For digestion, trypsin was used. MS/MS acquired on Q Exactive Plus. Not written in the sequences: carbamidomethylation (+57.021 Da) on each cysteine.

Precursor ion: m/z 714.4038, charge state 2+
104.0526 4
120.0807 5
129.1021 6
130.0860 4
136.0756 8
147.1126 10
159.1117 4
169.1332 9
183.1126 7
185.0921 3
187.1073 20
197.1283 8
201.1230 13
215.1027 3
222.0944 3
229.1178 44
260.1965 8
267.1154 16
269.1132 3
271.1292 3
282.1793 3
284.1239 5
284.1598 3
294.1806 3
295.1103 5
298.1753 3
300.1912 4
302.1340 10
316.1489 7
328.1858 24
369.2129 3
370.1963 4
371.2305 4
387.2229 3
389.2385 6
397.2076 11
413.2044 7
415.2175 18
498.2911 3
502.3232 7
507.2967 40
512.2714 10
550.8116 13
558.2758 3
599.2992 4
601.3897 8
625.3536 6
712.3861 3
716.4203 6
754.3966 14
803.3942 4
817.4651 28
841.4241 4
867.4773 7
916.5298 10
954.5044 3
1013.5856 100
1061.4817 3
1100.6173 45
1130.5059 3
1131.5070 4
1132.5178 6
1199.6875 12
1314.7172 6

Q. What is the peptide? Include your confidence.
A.
1. LDVSPVTDVIEIK	near certain

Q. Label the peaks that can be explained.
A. 129.1021 (y1-H2O+), 130.0860 (y1-NH3+), 147.1126 (y1+), 159.1117 (int. VS-CO), 169.1332 (int. PV-CO), 185.0921 (int. SP), 187.1073 (int. VS), 197.1283 (int. PV), 201.1230 (a2+), 215.1027 (int. DV), 229.1178 (b2+), 260.1965 (y2+), 284.1239 (int. DVS-H2O), 284.1598 (int. VSP), 298.1753 (int. PVT), 300.1912 (a3+), 302.1340 (int. DVS), 316.1489 (int. VTD), 328.1858 (b3+), 371.2305 (y3-H2O+), 387.2229 (a4+), 389.2385 (y3+), 397.2076 (b4-H2O+), 413.2044 (int. PVTD), 415.2175 (b4+), 498.2911 (y9-H2O++), 502.3232 (y4+), 507.2967 (y9++), 512.2714 (b5+), 550.8116 (y10++), 601.3897 (y5+), 625.3536 (int. PVTDVI), 712.3861 (b7+), 716.4203 (y6+), 817.4651 (y7+), 916.5298 (y8+), 1013.5856 (y9+), 1100.6173 (y10+), 1199.6875 (y11+), 1314.7172 (y12+)

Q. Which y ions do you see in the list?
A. y1, y2, y3, y4, y5, y6, y7, y8, y9, y10, y11 and y12.